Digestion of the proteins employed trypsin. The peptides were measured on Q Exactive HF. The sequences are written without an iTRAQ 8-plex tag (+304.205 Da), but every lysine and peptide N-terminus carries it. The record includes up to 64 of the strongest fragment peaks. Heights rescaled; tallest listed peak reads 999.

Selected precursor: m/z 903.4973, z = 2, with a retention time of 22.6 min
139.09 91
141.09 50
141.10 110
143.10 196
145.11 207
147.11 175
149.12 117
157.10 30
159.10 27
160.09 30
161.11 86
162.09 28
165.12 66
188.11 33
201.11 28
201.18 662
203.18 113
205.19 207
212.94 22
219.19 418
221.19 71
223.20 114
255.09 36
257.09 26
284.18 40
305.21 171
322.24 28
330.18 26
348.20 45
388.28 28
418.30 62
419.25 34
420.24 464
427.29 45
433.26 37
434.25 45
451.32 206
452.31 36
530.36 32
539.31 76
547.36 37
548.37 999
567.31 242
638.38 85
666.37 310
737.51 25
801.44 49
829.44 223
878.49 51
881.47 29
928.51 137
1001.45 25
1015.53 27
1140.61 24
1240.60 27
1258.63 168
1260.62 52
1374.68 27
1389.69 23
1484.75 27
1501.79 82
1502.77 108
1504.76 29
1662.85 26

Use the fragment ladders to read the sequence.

Precursor at m/z 903.4973 and 2+, hence neutral mass 1804.980 Da.

y series read C-terminus first; origin at water plus a proton (19.018):
y1 451.32: +432.30 = K(+304.21)
y2 548.37: +97.05 = P
y? 878.49: +330.12 = a gap of unknown composition
y? 1140.61: +262.12 = a gap (could be V + Y, in either order)
Gap between the last y ion and the whole peptide (MH+): 665.38 = a gap of unknown composition

b ladder as read from the N-terminus, with a proton (1.007) as the base:
b1 420.24: +419.23 = D with the terminal +304.21
b2 567.31: +147.07 = F
b3 666.37: +99.06 = V
b4 829.44: +163.07 = Y
b5 928.51: +99.07 = V
b6 1015.53: +87.02 = S
b8 1258.63: +243.10 = a gap (could be D + Q, or E + N, or G + W, in either order)
The whole peptide (MH+ - H2O) lies 529.35 above the last b ion, matching a gap (could be K(+304.21) + P, in either order)

The steps fix DFVYVS(243.10 Da)PK, where a mass stands for residues that they leave open.

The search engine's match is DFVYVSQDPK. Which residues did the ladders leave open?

The gap of 243.10 is QD, calculated 243.086.
The peptide's calculated mass is 1804.982 Da.

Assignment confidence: 0.99
Fragment assignments: whole tag 305.21, b1 420.24, y1 451.32, y2-H2O 530.36, a2 539.31, y2 548.37, b2 567.31, a3 638.38, b3 666.37, a4 801.44, b4 829.44, y5 878.49, b5 928.51, b6 1015.53, y7 1140.61, b8-H2O 1240.60, b8 1258.63